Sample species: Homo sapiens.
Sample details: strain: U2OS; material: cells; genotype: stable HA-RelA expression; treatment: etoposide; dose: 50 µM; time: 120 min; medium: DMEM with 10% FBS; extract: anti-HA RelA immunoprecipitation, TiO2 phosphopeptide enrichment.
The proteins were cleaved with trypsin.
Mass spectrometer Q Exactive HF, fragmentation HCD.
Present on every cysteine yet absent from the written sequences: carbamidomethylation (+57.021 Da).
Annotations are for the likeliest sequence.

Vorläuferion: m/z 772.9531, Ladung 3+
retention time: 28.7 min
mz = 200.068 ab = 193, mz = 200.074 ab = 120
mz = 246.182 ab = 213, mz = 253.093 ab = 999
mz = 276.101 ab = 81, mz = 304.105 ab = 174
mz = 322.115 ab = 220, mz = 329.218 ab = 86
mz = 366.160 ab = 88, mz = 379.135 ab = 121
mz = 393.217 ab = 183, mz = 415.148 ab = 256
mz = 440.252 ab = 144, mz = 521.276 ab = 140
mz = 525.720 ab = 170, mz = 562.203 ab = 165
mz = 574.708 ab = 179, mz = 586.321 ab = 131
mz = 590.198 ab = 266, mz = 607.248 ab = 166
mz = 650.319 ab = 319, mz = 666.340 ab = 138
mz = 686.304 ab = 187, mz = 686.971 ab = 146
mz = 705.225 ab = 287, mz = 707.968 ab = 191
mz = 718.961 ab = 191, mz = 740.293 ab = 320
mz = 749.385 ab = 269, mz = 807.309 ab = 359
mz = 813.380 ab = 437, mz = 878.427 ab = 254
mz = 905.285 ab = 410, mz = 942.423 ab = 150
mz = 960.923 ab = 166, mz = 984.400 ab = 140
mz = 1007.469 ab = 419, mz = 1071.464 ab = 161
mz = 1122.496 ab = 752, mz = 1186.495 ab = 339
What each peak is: 246.182 -> y2 +VK, 393.217 -> y3 +M(ox), 521.276 -> y4 +Q, 650.319 -> y5 +E, 813.380 -> y6 +Y, 942.423 -> y7 +E, 1071.464 -> y8 +E, 1186.495 -> y9 +D, 253.093 -> b2 +HD, 590.198 -> b5 +S(ph)GL, 705.225 -> b6 +D, 329.218 -> y3-CH4SO, 586.321 -> y5-CH4SO, 749.385 -> y6-CH4SO, 878.427 -> y7-CH4SO, 1007.469 -> y8-CH4SO, 1122.496 -> y9-CH4SO, 322.115 -> b3-H3PO4, 379.135 -> b4-H3PO4, 607.248 -> b6-H3PO4, 905.285 -> b8-H3PO4, 574.708 -> b10-H3PO4^2, 562.203 -> a5, 740.293 -> precursor-H3PO4^3, 276.101 -> internal QM(ox)
Best candidate: HDS(ph)GLDS(ph)MKDEEYEQM(ox)VK
ID confidence: 99%
Modified residues: phosphorylation on S3, phosphorylation on S7 and oxidation on M16
Elemental formula: C88H139N23O42P2S2
Calculated mass: 2315.8365 Da
Precursor mass error: +0.4 ppm
Share of listed intensity explained: 73%
Backbone bonds with an ion: 11 of 17
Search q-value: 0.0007
Protein: NF-kappa-B inhibitor alpha (NFKBIA, P25963)
Location: 30-47
Organism: Homo sapiens
Neutral mass: 2315.837 Da
Order not fixed by the main ion series: H1-D2, S3-L5, S7-K9, V17-K18